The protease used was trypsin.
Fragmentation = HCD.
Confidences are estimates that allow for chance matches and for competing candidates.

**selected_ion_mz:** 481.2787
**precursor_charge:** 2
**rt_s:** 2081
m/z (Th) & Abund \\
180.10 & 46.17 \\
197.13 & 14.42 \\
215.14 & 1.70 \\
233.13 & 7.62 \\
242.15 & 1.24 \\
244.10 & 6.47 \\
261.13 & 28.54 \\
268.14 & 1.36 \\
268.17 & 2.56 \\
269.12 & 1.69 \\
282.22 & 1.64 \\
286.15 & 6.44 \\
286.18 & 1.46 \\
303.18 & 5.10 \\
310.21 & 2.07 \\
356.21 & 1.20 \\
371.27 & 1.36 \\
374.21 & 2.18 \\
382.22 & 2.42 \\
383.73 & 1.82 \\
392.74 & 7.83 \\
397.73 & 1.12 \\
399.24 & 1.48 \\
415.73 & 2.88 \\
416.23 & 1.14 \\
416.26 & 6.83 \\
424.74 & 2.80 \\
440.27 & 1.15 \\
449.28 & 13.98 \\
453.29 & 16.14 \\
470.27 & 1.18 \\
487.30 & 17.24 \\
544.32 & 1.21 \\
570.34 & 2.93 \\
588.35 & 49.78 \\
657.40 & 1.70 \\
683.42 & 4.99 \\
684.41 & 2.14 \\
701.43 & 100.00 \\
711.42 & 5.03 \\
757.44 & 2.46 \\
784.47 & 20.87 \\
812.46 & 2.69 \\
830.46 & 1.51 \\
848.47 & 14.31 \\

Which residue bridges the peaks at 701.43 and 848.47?
gap=147.04; residue=methionine (M) with oxidation; residue mass=147.04

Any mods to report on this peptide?
Yes, namely oxidation on M2.

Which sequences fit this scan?
IM(ox)LTAIQR (confident)

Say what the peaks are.
y6 701.43
y5 588.35
b2 261.13
y7-CH4SO 784.47
y4 487.30
b2-CH4SO 197.13
y7 848.47
p-CH4SO 2+ 449.28
y7-CH4SO 2+ 392.74
a2 233.13
y3 416.26
y2-NH3 286.15
y2 303.18
y6-H2O 683.42
y5-H2O 570.34
y7-H2O 2+ 415.73
y7 2+ 424.74
int LTA-H2O 268.17
b3 374.21
y6-NH3 684.41
b3-CH4SO 310.21
int LT 215.14
y7-H2O 830.46
y3-NH3 399.24
int LTA 286.18
int IQ 242.15
y4-NH3 470.27
y7-NH3 2+ 416.23

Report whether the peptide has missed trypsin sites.
No missed cleavages.